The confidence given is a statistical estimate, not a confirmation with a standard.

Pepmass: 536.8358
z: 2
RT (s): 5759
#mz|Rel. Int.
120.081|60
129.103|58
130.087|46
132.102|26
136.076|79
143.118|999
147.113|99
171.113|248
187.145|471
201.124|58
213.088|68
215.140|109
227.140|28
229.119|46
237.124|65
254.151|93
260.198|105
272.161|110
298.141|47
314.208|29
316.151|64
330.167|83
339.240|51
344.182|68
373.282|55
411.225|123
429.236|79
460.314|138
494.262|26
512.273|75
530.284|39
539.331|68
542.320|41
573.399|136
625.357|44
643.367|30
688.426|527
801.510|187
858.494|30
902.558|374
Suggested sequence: GITIDISLLK, 0.99
Modifications: none
Precursor mass error: +2.9 ppm
Share of listed intensity explained: 82%
Bond coverage: 8 of 9
Taxon: Danio rerio
Neutral mass: 1071.657 Da
Order taken from the database: G1-I2
Assignments:
  129.103 y1-H2O
  130.087 y1-NH3
  143.118 a2
  147.113 y1
  171.113 b2
  187.145 int. IT-CO
  201.124 int. IS
  215.140 int. IT
  229.119 int. ID
  254.151 b3-H2O
  260.198 y2
  272.161 b3
  298.141 int. DIS-H2O
  314.208 int. ISL
  316.151 int. DIS
  330.167 int. TID
  373.282 y3
  429.236 int. IDIS
  460.314 y4
  573.399 y5
  688.426 y6
  801.510 y7
  902.558 y8

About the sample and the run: Sample species: Danio rerio. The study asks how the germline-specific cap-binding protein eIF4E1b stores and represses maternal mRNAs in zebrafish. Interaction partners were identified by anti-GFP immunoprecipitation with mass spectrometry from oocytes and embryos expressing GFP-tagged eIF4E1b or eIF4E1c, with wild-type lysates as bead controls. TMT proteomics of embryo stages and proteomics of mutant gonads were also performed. Digest: trypsin. Dissociation method: HCD.